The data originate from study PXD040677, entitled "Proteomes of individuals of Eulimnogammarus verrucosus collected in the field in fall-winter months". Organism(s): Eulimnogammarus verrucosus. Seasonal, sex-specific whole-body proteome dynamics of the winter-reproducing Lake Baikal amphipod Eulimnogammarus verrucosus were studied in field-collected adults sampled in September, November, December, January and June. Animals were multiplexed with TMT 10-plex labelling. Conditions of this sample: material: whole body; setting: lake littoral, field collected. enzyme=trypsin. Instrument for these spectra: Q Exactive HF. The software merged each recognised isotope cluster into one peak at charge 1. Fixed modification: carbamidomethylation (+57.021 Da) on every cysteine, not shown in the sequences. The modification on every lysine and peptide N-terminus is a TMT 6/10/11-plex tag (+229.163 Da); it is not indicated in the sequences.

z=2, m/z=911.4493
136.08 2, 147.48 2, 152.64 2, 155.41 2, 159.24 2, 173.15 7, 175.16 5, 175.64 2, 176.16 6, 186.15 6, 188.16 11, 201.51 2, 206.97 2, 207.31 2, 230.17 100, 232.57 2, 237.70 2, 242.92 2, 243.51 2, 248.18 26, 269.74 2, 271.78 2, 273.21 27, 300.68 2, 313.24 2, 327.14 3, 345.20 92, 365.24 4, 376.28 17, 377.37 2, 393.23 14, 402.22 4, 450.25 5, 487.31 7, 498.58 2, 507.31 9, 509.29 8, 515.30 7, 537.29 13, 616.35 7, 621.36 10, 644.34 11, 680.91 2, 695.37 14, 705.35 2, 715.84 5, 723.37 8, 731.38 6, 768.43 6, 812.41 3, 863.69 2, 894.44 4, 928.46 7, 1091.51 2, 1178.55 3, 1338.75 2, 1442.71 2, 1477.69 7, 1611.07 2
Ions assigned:
376.28: y1 +K
507.31: y2 +M
621.36: y3 +N
768.43: y4 +F
928.46: y5 +C
1091.51: y6 +Y
1178.55: y7 +S
1477.69: y10 +GLE
345.20: b1 +N[Deamidated]
402.22: b2 +G
515.30: b3 +L
644.34: b4 +E
731.38: b5 +S
894.44: b6 +Y
487.31: a3
616.35: a4
136.08: Imm-Y
230.17: intact tag
Shortlist:
1. N[Deamidated]GLESYCFNMK: 0.99
Mods: deamidation on N1; Formula: C74[13C]8H126N16[15N]2O24S2; Intensity explained: 59%; Protein match: Heat shock 70 kDa protein cognate 4 (hsp70, I1W2D1); Residues: 540-550; Measured neutral mass: 1820.884 Da; Order taken from the database: none